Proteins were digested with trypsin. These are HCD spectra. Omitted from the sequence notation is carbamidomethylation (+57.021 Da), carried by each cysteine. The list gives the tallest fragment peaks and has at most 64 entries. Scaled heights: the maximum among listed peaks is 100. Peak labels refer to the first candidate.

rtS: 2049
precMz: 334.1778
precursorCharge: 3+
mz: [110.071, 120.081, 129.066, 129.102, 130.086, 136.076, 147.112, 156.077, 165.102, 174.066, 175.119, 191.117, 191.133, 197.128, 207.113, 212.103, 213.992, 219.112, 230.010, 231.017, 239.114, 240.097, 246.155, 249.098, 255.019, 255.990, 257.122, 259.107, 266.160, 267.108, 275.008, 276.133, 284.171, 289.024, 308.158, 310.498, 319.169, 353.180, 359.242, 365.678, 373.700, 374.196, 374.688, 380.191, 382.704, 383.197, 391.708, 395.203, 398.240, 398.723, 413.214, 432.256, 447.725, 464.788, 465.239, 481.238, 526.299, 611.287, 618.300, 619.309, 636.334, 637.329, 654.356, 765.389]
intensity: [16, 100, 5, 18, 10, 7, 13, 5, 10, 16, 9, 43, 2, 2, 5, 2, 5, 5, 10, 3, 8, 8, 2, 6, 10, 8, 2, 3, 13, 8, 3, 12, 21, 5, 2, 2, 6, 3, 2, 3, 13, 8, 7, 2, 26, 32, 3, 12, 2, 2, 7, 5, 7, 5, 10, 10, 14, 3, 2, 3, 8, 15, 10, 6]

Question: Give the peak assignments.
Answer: 147.112 y1 +K | 284.171 y2 +H | 413.214 y3 +E | 207.113 y3++ | 526.299 y4 +L | 654.356 y5 +Q | 391.708 y6++ +Q | 465.239 y7++ +F | 310.498 y7+++ | 219.112 b2 +AF | 129.102 y1-H2O | 130.086 y1-NH3 | 266.160 y2-H2O | 395.203 y3-H2O | 637.329 y5-NH3 | 319.169 y5-NH3++ | 765.389 y6-NH3 | 382.704 y6-H2O++ | 383.197 y6-NH3++ | 191.117 a2 | 239.114 EH-CO internal | 249.098 EH-H2O internal | 257.122 QQ internal | 267.108 EH internal | 276.133 FQ internal | 380.191 LEH internal | 110.071 immonium H | 120.081 immonium F

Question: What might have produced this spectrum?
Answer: AFQQLEHK (prob. 99%)